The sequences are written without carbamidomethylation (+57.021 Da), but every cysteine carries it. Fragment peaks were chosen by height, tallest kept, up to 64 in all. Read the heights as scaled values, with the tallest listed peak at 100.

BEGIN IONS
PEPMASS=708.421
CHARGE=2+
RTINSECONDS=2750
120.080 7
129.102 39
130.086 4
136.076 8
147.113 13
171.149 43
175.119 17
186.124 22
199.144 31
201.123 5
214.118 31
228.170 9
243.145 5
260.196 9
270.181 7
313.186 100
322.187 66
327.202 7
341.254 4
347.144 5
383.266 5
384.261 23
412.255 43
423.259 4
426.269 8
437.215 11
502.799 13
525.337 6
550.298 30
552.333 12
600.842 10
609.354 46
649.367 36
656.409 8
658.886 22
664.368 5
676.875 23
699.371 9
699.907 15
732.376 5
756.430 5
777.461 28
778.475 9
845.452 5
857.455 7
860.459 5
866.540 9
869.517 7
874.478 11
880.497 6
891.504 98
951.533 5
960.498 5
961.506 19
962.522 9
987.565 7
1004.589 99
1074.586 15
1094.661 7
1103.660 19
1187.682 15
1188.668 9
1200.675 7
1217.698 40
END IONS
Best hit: VVNVINKVLDFR (confidence 99%)
PTMs: none; Molecular formula: C65H110N18O17; Theoretical neutral mass: 1414.8296 Da; Matched intensity: 78%; Cleavages seen: 11 of 11
Identified fragments: 313.19 is b3 | 1004.59 is y8 | 891.50 is y7 | 322.19 is y2 | 609.35 is y10 2+ | 171.15 is a2 | 412.26 is b4 | 1217.70 is y10 | 649.37 is y5 | 199.14 is b2 | 214.12 is internal VN | 550.30 is y4 | 777.46 is y6 | 384.26 is a4 | 186.12 is internal VN-CO | 658.89 is y11 2+ | 1103.66 is y9 | 175.12 is y1 | 699.91 is parent-NH3 2+ | 502.80 is y8 2+ | 552.33 is y9 2+ | 437.22 is y3 | 874.48 is y7-NH3 | 600.84 is y10-NH3 2+ | 866.54 is b8 | 228.17 is internal KV | 426.27 is internal VNVI | 1200.68 is y10-NH3 | 987.57 is y8-NH3 | 327.20 is internal NVI | 120.08 is immonium F | 1094.66 is b10 | 525.34 is b5 | 243.15 is internal NK | 341.25 is internal KVL

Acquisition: Experimental condition: run type: standard. Fragmentation was done with HCD. Origin: chemical peptide synthesis.